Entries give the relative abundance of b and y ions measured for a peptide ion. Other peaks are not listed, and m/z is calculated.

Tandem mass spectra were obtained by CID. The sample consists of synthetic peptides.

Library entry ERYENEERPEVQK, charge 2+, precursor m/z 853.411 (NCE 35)
mz 275.171 intensity 2 "y2"
mz 286.151 intensity 4 "b2"
mz 374.240 intensity 3 "y3"
mz 449.214 intensity 2 "b3"
mz 553.747 intensity 3 "b8^2+"
mz 564.786 intensity 2 "y9^2+"
mz 578.257 intensity 18 "b4"
mz 600.335 intensity 19 "y5"
mz 602.273 intensity 3 "b9^2+"
mz 629.307 intensity 5 "y10^2+"
mz 666.794 intensity 19 "b10^2+"
mz 692.300 intensity 7 "b5"
mz 710.839 intensity 2 "y11^2+"
mz 716.329 intensity 10 "b11^2+"
mz 756.436 intensity 24 "y6"
mz 780.358 intensity 100 "b12^2+"
mz 821.342 intensity 42 "b6"
mz 885.479 intensity 30 "y7"
mz 950.385 intensity 24 "b7"
mz 1014.521 intensity 6 "y8"
mz 1106.486 intensity 13 "b8"
mz 1128.564 intensity 22 "y9"
mz 1257.607 intensity 4 "y10"
mz 1332.582 intensity 2 "b10"
mz 1420.670 intensity 9 "y11"

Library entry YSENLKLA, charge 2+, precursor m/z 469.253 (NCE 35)
mz 203.139 intensity 32 "y2"
mz 251.103 intensity 53 "b2"
mz 331.234 intensity 39 "y3"
mz 368.187 intensity 5 "b6^2+"
mz 380.145 intensity 9 "b3"
mz 387.721 intensity 3 "y7^2+"
mz 424.729 intensity 74 "b7^2+"
mz 444.318 intensity 23 "y4"
mz 494.188 intensity 8 "b4"
mz 558.361 intensity 35 "y5"
mz 607.272 intensity 30 "b5"
mz 687.404 intensity 100 "y6"
mz 735.367 intensity 50 "b6"
mz 774.436 intensity 43 "y7"
mz 848.451 intensity 24 "b7"

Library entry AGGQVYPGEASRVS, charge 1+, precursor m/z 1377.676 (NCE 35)
mz 519.289 intensity 17 "y5"
mz 576.278 intensity 2 "b6"
mz 673.330 intensity 1 "b7"
mz 802.405 intensity 23 "y8"
mz 859.394 intensity 2 "b9"
mz 930.432 intensity 5 "b10"
mz 965.469 intensity 17 "y9"
mz 1017.464 intensity 2 "b11"
mz 1064.537 intensity 10 "y10"
mz 1173.565 intensity 100 "b12"
mz 1192.596 intensity 5 "y11"
mz 1249.617 intensity 21 "y12"
mz 1272.633 intensity 58 "b13"
mz 1306.639 intensity 1 "y13"

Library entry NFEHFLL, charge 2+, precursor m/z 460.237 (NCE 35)
mz 132.102 intensity 7 "y1"
mz 245.186 intensity 4 "y2"
mz 262.119 intensity 16 "b2"
mz 338.148 intensity 2 "b5^2+"
mz 391.161 intensity 2 "b3"
mz 392.254 intensity 2 "y3"
mz 394.690 intensity 26 "b6^2+"
mz 403.216 intensity 10 "y6^2+"
mz 528.220 intensity 4 "b4"
mz 529.313 intensity 5 "y4"
mz 658.356 intensity 45 "y5"
mz 675.289 intensity 9 "b5"
mz 788.373 intensity 100 "b6"
mz 805.424 intensity 3 "y6"

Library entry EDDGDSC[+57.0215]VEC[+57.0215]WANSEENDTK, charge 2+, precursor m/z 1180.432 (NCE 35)
mz 417.125 intensity 1 "b4"
mz 477.230 intensity 14 "y4"
mz 532.152 intensity 2 "b5"
mz 597.257 intensity 3 "y10^2+"
mz 606.273 intensity 11 "y5"
mz 619.184 intensity 4 "b6"
mz 735.316 intensity 14 "y6"
mz 779.215 intensity 4 "b7"
mz 822.348 intensity 47 "y7"
mz 871.343 intensity 6 "y14^2+"
mz 878.283 intensity 17 "b8"
mz 914.859 intensity 6 "y15^2+"
mz 936.391 intensity 70 "y8"
mz 972.373 intensity 14 "y16^2+"
mz 1000.883 intensity 6 "y17^2+"
mz 1007.428 intensity 100 "y9"
mz 1058.397 intensity 19 "y18^2+"
mz 1115.910 intensity 10 "y19^2+"
mz 1167.356 intensity 11 "b10"
mz 1193.507 intensity 43 "y10"
mz 1353.436 intensity 89 "b11"
mz 1424.473 intensity 20 "b12"
mz 1482.580 intensity 50 "y12"
mz 1538.516 intensity 17 "b13"
mz 1581.649 intensity 13 "y13"
mz 1625.548 intensity 2 "b14"
mz 1741.679 intensity 9 "y14"
mz 1754.590 intensity 10 "b15"
mz 1828.711 intensity 4 "y15"
mz 1883.633 intensity 5 "b16"
mz 1997.676 intensity 2 "b17"

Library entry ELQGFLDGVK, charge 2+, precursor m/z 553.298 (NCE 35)
mz 243.134 intensity 4 "b2"
mz 303.203 intensity 9 "y3"
mz 371.193 intensity 5 "b3"
mz 418.230 intensity 25 "y4"
mz 432.235 intensity 37 "y8^2+"
mz 488.777 intensity 1 "y9^2+"
mz 531.314 intensity 100 "y5"
mz 575.282 intensity 2 "b5"
mz 678.382 intensity 15 "y6"
mz 688.366 intensity 2 "b6"
mz 735.404 intensity 80 "y7"
mz 803.393 intensity 2 "b7"
mz 863.462 intensity 20 "y8"
mz 959.483 intensity 5 "b9"